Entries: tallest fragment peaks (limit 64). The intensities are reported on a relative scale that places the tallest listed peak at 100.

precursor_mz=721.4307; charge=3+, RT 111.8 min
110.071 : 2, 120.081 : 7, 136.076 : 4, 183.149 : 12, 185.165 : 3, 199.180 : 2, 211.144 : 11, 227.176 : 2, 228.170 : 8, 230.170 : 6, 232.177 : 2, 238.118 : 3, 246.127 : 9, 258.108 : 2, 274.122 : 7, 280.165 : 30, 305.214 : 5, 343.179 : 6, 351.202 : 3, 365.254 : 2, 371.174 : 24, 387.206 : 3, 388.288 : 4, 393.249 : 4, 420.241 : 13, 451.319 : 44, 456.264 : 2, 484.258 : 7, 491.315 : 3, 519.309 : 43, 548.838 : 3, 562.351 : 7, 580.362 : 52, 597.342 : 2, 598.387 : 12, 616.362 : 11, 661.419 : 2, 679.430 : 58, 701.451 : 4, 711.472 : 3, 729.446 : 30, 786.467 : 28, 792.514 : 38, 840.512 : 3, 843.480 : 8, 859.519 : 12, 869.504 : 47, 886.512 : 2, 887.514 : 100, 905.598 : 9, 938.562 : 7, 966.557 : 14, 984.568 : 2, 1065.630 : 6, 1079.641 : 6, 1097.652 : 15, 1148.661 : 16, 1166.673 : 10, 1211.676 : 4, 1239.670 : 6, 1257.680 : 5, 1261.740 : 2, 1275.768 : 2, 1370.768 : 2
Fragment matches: 451.319: y1 | 580.362: y2 | 679.430: y3 | 792.514: y4 | 905.598: y5 | 1065.630: y6 | 1275.768: y8 | 420.241: b1 | 519.309: b2 | 616.362: b3 | 729.446: b4 | 786.467: b5 | 887.514: b6 | 984.568: b7 | 1097.652: b8 | 1257.680: b9 | 1370.768: b10 | 562.351: y2-H2O | 661.419: y3-H2O | 869.504: b6-H2O | 966.557: b7-H2O | 1079.641: b8-H2O | 1239.670: b9-H2O | 491.315: a2 | 701.451: a4 | 859.519: a6 | 183.149: internal PL-CO | 199.180: internal II-CO | 211.144: internal PL | 227.176: internal II | 246.127: internal LC(cam)-CO | 274.122: internal LC(cam) | 371.174: internal PLC(cam) | 387.206: internal LC(cam)I | 484.258: internal PLC(cam)I | 597.342: internal PLC(cam)II | 305.214: intact tag
Best match: (tmtpro)-DVPLGTPLC(cam)IIVEK(tmtpro) - high, 99%
Molecular formula: C86[13C]14H170N18[15N]4O27S | Mass error: +1.2 ppm | Share of listed intensity explained: 81% | Protein's organism: Rattus norvegicus | Neutral mass: 2161.270 Da | Order taken from the database: none

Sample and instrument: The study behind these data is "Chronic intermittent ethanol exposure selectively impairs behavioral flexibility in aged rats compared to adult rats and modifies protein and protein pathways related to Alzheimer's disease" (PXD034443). Species sampled: Rattus norvegicus. The sample: material: hippocampus; time: young adult (8 weeks old at start); extract: phosphopeptide enrichment; tmt mix: ethanol gavage and water gavage rats; fraction: 3. Proteolysis: trypsin. Spectra were acquired on Q Exactive HF.